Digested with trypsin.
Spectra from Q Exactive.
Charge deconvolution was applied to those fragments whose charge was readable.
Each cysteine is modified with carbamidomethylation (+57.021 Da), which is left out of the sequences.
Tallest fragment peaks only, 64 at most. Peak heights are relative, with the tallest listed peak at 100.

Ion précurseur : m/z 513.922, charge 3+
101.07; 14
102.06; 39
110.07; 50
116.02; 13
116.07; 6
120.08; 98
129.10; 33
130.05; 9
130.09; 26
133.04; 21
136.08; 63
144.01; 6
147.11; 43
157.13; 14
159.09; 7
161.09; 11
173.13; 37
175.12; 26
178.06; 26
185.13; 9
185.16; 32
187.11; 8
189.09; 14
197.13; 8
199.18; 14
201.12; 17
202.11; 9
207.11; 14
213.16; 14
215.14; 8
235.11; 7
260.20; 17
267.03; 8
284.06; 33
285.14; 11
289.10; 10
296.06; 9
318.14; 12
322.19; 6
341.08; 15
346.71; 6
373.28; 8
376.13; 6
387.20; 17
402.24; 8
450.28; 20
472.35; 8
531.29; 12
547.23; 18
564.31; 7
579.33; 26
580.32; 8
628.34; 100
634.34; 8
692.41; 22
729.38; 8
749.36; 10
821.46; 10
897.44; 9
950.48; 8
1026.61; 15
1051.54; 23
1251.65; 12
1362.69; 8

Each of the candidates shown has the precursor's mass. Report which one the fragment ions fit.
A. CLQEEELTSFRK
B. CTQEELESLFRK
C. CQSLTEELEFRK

C, that is, CQSLTEELEFRK.

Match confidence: firm, 99%
Fragment assignments:
y1	147.11
y3	450.28
y4	579.33
y5	692.41
y5^2+	346.71
y6	821.46
y7	950.48
y8	1051.54
y10	1251.65
b2	289.10
b3	376.13
y1-H2O	129.10
y1-NH3	130.09
y11-NH3	1362.69
a1	133.04
Imm-Q	101.07
Imm-E	102.06
Imm-F	120.08